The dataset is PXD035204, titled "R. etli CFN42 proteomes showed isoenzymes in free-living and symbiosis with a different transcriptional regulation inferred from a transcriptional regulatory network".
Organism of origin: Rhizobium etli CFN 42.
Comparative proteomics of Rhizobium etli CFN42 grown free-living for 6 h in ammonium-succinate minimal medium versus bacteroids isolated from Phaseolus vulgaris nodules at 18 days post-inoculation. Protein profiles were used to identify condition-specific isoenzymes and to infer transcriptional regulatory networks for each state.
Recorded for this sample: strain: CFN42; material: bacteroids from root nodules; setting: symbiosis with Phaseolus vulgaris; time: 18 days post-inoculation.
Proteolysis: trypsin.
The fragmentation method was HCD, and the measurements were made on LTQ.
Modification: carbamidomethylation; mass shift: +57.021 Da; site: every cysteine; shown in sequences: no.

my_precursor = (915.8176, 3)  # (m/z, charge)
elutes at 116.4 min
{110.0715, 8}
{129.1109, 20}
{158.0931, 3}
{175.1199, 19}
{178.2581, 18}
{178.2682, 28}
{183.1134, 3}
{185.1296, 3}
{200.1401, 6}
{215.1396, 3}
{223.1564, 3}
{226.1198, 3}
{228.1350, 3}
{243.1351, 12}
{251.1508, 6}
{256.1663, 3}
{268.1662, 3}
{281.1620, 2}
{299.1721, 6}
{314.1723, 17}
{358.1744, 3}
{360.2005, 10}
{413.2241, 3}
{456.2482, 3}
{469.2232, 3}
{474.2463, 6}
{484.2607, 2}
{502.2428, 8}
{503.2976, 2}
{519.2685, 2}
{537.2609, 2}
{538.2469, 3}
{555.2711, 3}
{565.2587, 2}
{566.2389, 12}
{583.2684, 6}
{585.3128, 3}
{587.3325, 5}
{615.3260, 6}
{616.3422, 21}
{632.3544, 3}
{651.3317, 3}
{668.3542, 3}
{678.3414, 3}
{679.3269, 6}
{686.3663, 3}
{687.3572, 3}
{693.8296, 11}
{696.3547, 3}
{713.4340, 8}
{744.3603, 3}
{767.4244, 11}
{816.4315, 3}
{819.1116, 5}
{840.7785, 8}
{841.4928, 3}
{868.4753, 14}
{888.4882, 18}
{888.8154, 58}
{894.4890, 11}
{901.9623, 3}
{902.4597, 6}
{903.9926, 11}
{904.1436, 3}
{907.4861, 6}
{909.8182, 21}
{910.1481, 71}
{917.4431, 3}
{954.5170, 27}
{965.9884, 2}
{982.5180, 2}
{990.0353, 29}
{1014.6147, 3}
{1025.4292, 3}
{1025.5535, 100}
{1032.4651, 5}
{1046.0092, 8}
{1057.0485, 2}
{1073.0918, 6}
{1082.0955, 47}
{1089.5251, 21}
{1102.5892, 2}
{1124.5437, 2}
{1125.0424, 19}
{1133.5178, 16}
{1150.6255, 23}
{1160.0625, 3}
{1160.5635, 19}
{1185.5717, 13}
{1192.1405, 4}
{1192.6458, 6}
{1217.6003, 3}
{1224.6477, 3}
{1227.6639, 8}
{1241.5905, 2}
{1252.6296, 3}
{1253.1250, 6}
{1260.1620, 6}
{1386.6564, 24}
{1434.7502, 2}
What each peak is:
175.1199  y1
616.3422  y6
1185.5717  y11
868.4753  y16²⁺
903.9926  y17²⁺
954.5170  y18²⁺
990.0353  y19²⁺
1025.5535  y20²⁺
1082.0955  y21²⁺
1150.6255  y22²⁺
816.4315  y23³⁺
228.1350  b2
299.1721  b3
583.2684  b5
696.3547  b6
158.0931  y1-NH3
358.1744  y3-NH3
1073.0918  y21-H2O²⁺
281.1620  b3-H2O
519.2685  b5-CH4SO
565.2587  b5-H2O
566.2389  b5-NH3
632.3544  b6-CH4SO
678.3414  b6-H2O
679.3269  b6-NH3
1057.0485  b20-NH3²⁺
200.1401  a2
555.2711  a5
668.3542  a6
894.4890  parent-CH4SO³⁺
909.8182  parent-H2O³⁺
910.1481  parent-NH3³⁺
185.1296  internal IA
223.1564  internal HI-CO
251.1508  internal HI
256.1663  internal IAA
469.2232  internal AM[Oxidation]HI
110.0715  Imm-H
Best match: QVAM[Oxidation]HIAATAPLAIRPEEVDAAVAER
Match confidence: 90%
Next best: n/a
Chemical formula: C118H197N35O38S
Monoisotopic mass: 2744.4279 Da
Error: +1.1 ppm
Explained intensity: 51%
Backbone bonds with an ion: 12 of 25
From protein: Elongation factor Ts (tsf, Q2K8Y6)
Organism: Rhizobium etli